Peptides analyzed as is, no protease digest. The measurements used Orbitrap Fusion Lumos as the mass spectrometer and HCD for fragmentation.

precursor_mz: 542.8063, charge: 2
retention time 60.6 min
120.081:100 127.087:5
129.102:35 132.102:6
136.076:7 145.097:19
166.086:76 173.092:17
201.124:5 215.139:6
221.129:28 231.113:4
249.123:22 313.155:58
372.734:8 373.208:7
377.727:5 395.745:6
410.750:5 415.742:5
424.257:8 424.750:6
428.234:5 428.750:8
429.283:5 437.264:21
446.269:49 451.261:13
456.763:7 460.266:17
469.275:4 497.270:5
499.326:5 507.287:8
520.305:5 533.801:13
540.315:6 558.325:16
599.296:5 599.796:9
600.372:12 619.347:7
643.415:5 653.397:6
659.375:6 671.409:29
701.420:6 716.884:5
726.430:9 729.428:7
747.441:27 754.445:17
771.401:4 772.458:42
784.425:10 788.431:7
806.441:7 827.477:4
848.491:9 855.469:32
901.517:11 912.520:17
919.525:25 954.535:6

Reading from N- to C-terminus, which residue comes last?
F = phenylalanine.

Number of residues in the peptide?
It has 9 residues.

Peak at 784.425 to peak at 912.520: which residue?
The distance between the peaks is 128.095, which fits the residue mass of lysine (K), 128.095.

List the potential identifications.
ATKKEITFF (prob. 99%)

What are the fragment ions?
m/z 166.086: y1
m/z 313.155: y2
m/z 784.425: y6
m/z 912.520: y7
m/z 456.763: y7^2+
m/z 507.287: y8^2+
m/z 173.092: b2
m/z 429.283: b4
m/z 558.325: b5
m/z 671.409: b6
m/z 772.458: b7
m/z 919.525: b8
m/z 460.266: b8^2+
m/z 540.315: b5-H2O
m/z 653.397: b6-H2O
m/z 754.445: b7-H2O
m/z 377.727: b7-H2O^2+
m/z 901.517: b8-H2O
m/z 451.261: b8-H2O^2+
m/z 145.097: a2
m/z 643.415: a6
m/z 533.801: precursor-H2O^2+
m/z 215.139: int. IT
m/z 221.129: int. TF-CO
m/z 231.113: int. TF-H2O
m/z 249.123: int. TF
m/z 499.326: int. KKEI
m/z 120.081: Imm-F

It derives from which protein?
Interferon-induced GTP-binding protein Mx2 (MX2, P20592), residues 342 to 350.